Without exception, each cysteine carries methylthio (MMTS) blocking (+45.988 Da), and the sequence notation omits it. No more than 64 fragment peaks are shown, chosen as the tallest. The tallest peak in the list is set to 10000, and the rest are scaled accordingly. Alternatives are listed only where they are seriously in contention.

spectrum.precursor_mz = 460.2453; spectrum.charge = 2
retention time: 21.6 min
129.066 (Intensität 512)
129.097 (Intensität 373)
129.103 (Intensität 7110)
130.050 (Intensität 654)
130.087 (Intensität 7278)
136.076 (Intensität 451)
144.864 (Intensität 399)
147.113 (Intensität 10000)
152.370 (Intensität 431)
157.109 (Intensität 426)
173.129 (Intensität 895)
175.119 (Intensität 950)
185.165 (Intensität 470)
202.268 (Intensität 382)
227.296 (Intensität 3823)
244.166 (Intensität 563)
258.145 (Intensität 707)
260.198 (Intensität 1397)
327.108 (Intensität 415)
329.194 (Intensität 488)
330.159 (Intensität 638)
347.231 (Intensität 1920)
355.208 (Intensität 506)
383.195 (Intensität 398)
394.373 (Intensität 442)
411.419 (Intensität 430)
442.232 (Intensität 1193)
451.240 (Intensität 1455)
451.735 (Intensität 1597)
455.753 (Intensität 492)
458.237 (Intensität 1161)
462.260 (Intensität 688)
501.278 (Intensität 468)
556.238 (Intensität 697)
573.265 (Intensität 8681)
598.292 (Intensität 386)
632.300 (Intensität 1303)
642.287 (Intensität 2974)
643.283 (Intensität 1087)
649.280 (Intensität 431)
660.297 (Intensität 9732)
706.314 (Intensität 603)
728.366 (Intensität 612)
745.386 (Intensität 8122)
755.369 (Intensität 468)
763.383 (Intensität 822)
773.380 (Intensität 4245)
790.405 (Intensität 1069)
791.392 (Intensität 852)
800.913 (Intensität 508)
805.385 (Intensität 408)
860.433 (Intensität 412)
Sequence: RTAEDSLK, probability 99%
Chemical formula: C37H66N12O15 | Calculated mass: 918.4771 Da | Mass error: -1.1 ppm | Matched intensity: 76% | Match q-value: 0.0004
Interpreted peaks:
y_1 147.11
b_6 660.30
b_5 573.27
a_7 745.39
y_1-17 130.09
y_1-18 129.10
b_7 773.38
b_6-18 642.29
y_3 347.23
parent-17^2+ 451.74
parent-18^2+ 451.24
y_2 260.20
a_6 632.30
b_4 458.24
y_7 763.38
b_5-17 556.24
y_4 462.26
b_3 329.19
b_7-18 755.37

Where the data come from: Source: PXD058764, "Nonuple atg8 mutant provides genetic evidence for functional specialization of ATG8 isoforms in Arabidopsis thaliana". The sample originates from Arabidopsis thaliana. Enzymatic digestion was performed using trypsin. Instrument: Orbitrap Exploris 480; fragmentation: HCD.